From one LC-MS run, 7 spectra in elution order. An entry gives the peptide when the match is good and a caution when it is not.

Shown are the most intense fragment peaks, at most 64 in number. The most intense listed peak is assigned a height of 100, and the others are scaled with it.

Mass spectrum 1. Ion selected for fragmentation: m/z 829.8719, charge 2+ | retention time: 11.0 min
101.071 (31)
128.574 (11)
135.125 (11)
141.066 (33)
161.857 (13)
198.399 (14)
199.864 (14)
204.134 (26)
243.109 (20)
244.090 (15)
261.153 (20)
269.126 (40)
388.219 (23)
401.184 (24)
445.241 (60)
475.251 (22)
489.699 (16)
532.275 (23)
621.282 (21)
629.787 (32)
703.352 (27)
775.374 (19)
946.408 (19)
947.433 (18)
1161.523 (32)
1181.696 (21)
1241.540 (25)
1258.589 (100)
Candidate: GTQNPSQDQGNSPSGK(+57.02) (long shot); else GTQNPSQD(+57.02)QGNSPSGK (long shot)
Positional isomers that this scan does not fully resolve.
Fragment annotation for the leading candidate:
ion	m/z
y1	204.134
y2	261.153
y4	445.241
y5	532.275
y9	946.408
y11	1161.523
y12	1258.589
y12++	629.787
b4	401.184
y12-NH3	1241.540
y12-NH3++	621.282
b2-H2O	141.066
b3-H2O	269.126
int QN	243.109
imm. Q	101.071

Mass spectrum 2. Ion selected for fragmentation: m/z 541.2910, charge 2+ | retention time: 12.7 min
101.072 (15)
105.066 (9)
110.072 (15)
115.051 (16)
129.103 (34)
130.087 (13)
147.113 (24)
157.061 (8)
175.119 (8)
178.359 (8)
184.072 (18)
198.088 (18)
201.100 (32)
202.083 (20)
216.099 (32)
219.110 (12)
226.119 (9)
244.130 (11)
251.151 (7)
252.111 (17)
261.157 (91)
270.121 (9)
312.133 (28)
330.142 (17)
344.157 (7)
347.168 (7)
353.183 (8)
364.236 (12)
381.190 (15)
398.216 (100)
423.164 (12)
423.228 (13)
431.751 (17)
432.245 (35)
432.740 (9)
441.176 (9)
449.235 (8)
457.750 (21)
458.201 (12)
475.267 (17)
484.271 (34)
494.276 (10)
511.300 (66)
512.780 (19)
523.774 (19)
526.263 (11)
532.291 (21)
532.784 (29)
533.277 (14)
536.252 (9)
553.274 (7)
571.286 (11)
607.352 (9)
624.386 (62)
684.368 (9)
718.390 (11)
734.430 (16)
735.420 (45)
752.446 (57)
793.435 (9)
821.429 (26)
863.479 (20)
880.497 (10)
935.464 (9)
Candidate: GGSQQLLHNK (near certain)
Elemental formula: C45H76N16O15
Explained intensity: 79%
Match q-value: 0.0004
Taxon: Homo sapiens
Fragment annotation:
ion	m/z
y1	147.113
y2	261.157
y3	398.216
y4	511.300
y5	624.386
y6	752.446
y7	880.497
y8++	484.271
y9++	512.780
b2	115.051
b3	202.083
b4	330.142
b5	458.201
b6	571.286
b7	684.368
b8	821.429
b9	935.464
y1-H2O	129.103
y1-NH3	130.087
y2-NH3	244.130
y3-NH3	381.190
y4-NH3	494.276
y5-NH3	607.352
y6-NH3	735.420
y7-NH3	863.479
y7-NH3++	432.245
y8-H2O++	475.267
b3-H2O	184.072
b4-H2O	312.133
b5-NH3	441.176
b6-H2O	553.274
a8	793.435
prec-H2O++	532.291
prec-NH3++	532.784
int SQ-H2O	198.088
int SQ	216.099
int LH	251.151
int HN	252.111
int SQQ	344.157
int LLH	364.236
imm. Q	101.072
imm. H	110.072

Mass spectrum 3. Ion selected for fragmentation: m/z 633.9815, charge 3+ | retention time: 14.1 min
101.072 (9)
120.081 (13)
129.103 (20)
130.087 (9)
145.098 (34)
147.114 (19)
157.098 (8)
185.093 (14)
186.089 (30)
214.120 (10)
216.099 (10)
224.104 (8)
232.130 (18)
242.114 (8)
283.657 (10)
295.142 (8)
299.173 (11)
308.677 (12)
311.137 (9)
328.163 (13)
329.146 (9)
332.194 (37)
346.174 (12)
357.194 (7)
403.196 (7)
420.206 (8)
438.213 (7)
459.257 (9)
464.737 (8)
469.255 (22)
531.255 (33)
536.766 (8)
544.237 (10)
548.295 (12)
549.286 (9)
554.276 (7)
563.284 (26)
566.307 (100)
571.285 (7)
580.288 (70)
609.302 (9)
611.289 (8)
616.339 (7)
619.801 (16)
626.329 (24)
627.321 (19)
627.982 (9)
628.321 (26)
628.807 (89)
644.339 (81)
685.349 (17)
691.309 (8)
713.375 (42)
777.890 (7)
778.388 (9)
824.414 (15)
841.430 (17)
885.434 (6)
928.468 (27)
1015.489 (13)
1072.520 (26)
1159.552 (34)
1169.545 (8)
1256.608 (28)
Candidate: no peptide assigned

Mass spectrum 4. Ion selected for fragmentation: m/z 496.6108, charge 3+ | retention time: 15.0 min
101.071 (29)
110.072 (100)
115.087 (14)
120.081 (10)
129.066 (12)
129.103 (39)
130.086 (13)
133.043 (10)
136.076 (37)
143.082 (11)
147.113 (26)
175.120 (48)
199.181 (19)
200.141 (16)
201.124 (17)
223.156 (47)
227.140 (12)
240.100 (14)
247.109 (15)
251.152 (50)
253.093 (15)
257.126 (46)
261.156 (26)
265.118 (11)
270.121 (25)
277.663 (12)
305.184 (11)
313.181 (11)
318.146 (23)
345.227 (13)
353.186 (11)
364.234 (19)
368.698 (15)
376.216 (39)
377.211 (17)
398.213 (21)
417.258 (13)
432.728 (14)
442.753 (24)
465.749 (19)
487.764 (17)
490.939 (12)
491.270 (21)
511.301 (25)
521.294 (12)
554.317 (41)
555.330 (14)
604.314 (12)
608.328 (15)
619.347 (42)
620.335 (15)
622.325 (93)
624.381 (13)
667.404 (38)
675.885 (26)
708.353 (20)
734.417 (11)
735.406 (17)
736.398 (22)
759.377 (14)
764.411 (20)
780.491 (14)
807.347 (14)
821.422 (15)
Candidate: unidentified

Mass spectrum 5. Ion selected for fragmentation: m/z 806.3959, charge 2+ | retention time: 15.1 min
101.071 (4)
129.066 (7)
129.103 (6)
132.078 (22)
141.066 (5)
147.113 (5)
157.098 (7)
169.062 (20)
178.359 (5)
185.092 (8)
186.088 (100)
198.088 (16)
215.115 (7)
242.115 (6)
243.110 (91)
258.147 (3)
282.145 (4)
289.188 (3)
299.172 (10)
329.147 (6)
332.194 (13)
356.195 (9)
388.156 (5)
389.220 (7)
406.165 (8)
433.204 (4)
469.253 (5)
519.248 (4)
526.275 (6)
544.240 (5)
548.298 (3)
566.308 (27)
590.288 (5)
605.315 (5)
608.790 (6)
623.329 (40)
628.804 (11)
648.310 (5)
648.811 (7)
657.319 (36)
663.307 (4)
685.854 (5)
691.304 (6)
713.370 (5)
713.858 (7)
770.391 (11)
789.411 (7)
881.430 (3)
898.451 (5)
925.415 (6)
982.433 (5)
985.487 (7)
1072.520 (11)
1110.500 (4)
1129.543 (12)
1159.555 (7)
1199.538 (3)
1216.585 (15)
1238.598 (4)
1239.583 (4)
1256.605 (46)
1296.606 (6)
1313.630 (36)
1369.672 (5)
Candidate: GQLPSGSSQFPH(+57.02)GQK (likely)
Fragment annotation:
ion	m/z
y1	147.113
y3	332.194
y4	526.275
y5	623.329
y6	770.391
y7	898.451
y8	985.487
y9	1072.520
y10	1129.543
y11	1216.585
y11++	608.790
y12	1313.630
y12++	657.319
y13++	713.858
b2	186.088
b3	299.172
y1-H2O	129.103
y2-NH3	258.147
y7-NH3	881.430
y11-NH3	1199.538
y12-NH3	1296.606
y12-H2O++	648.310
y12-NH3++	648.811
b2-NH3	169.062
b3-NH3	282.145
int PS-CO	157.098
int PS	185.092
int PSG	242.115
int PSGS	329.147
int PSGSSQ	544.240
imm. Q	101.071

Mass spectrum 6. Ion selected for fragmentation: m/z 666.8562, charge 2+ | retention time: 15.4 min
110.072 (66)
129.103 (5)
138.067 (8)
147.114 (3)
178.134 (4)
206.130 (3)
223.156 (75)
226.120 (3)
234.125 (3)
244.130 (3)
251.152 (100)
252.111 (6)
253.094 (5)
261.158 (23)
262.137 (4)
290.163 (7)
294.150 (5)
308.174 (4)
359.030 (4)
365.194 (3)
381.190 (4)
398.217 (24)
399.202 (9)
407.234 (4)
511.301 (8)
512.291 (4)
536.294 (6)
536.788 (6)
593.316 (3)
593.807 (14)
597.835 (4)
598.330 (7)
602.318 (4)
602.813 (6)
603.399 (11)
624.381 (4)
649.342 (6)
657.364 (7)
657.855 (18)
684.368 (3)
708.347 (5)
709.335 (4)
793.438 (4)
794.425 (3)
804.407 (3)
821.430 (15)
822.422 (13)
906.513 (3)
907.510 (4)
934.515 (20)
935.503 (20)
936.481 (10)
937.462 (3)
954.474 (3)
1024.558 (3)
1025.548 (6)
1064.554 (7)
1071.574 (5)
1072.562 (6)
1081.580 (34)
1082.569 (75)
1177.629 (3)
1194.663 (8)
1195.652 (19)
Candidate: HLGGSQQ(+0.98)LLHNK (toss-up); else HLGGSQ(+0.98)QLLHNK (toss-up)
Positional isomers that this scan does not fully resolve.
Taxon: Homo sapiens
Fragment annotation for the leading candidate:
ion	m/z
y1	147.114
y2	261.158
y3	398.217
y4	511.301
y5	624.381
y9	1025.548
y10	1082.569
y11	1195.652
y11++	598.330
b2	251.152
b3	308.174
b4	365.194
b7	709.335
b8	822.422
b9	935.503
b10	1072.562
b10++	536.788
b11++	593.807
y1-H2O	129.103
y2-NH3	244.130
y3-NH3	381.190
y10-H2O	1064.554
y11-H2O	1177.629
b3-H2O	290.163
b8-H2O	804.407
a2	223.156
a8	794.425
a9	907.510
prec-H2O++	657.855
int HN	252.111
imm. H	110.072

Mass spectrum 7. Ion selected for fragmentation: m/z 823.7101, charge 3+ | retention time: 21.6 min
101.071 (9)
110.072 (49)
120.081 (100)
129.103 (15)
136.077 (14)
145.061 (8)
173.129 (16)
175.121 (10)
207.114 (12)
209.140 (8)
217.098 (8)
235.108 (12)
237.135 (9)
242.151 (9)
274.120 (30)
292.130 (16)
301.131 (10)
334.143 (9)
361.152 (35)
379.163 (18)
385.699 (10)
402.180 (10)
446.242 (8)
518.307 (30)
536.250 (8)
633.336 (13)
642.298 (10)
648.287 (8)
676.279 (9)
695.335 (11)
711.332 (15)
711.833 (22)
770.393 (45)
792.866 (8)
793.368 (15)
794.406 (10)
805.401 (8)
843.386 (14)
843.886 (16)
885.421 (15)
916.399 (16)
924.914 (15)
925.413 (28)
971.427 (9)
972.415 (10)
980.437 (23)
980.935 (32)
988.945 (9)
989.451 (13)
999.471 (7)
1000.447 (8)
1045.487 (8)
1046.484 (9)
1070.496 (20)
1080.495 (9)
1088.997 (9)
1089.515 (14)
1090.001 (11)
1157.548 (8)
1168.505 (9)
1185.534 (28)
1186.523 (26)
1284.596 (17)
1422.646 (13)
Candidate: GSFSIQYTYHVDANDHDQSRK with an M+1 precursor (very likely)
Elemental formula: C106H154N32O37
Explained intensity: 80%
Taxon: Homo sapiens
Fragment annotation:
ion	m/z
y4	518.307
y5	633.336
y6	770.393
y6++	385.699
y7	885.421
y8	999.471
y9	1070.496
y10	1185.534
y11	1284.596
y12++	711.332
y13++	792.866
y14++	843.386
y15++	924.914
y16++	988.945
y17++	1045.487
y18++	1088.997
b2	145.061
b3	292.130
b4	379.163
b11++	642.298
y1-H2O	129.103
y10-NH3	1168.505
y15-NH3++	916.399
y16-NH3++	980.437
y18-NH3++	1080.495
b3-H2O	274.120
b4-H2O	361.152
int SF-CO	207.114
int HV-CO	209.140
int SF-H2O	217.098
int SF	235.108
int HV	237.135
int IQ	242.151
int YH	301.131
int TYH	402.180
imm. Q	101.071
imm. H	110.072
imm. F	120.081
imm. Y	136.077
y12++ 13C	711.833
y13++ 13C	793.368
y14++ 13C	843.886
y15++ 13C	925.413
y16-NH3++ 13C	980.935
y16++ 13C	989.451

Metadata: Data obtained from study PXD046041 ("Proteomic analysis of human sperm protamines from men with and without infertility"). The sample was prepared from Homo sapiens. The sample: material: sperm; extract: acid-extracted protamines, gel bands of protamine 1 and 2. Protease for the digest: trypsin. For these measurements the instrument was Orbitrap Fusion Lumos.